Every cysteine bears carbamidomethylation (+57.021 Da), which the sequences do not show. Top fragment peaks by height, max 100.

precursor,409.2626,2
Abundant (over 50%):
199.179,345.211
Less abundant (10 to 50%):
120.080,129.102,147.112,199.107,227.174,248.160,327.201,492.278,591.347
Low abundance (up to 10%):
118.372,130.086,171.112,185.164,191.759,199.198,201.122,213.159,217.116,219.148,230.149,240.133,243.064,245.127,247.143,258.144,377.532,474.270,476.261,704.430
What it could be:
#1 LIVFPTK [high]
PTMs: none
Theoretical neutral mass: 816.5109 Da
Mass error: -0.3 ppm
Intensity explained: 95%
Backbone bonds with an ion: 6 of 6
Measured neutral mass: 816.511 Da
Order taken from the database: none
Peaks accounted for: y1 147.112; y2 248.160; y3 345.211; y4 492.278; y5 591.347; y6 704.430; b2 227.174; y1-18 129.102; y1-17 130.086; y2-18 230.149; y3-18 327.201; y4-18 474.270; a2 199.179; int PT-28 171.112; int IV-28 185.164; int PT 199.107; int IV 213.159; int VF-28 219.148; int FP 245.127; int VF 247.143; F immonium 120.080

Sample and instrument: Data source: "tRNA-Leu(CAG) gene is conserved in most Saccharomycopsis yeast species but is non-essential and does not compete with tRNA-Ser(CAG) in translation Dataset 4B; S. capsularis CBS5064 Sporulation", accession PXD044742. The sample analysed here came from Saccharomycopsis capsularis. Recorded for this sample: strain: CBS 5064; material: cells; treatment: sporulation conditions; medium: YM agar; time: 24 days at 25 °C. The protease used was trypsin. Instrument: Q Exactive (fragmentation by HCD).